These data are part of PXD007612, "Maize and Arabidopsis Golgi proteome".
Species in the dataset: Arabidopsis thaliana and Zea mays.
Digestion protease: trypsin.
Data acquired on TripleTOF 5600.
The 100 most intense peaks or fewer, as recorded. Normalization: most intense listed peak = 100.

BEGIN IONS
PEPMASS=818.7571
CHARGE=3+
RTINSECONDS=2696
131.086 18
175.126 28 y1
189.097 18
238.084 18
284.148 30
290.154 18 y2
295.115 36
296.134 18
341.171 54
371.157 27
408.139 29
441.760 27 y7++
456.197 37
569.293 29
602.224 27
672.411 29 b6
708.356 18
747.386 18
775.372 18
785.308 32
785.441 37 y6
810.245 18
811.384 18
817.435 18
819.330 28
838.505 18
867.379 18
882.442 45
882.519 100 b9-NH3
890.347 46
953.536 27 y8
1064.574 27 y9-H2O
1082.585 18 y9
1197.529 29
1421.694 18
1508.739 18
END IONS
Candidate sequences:
* KLSPVFVAGPNM[Oxidation]DEAPPVWIDR [probable, 90%]
Chemical formula: C112H172N28O32S | Monoisotopic mass: 2453.2413 Da | Precursor mass error: +3.3 ppm | Explained intensity: 31% | Bond coverage: 7 of 21 | Neutral mass: 2453.249 Da | Residues the ladder does not order: K1-F6, V7-D13, P17-I20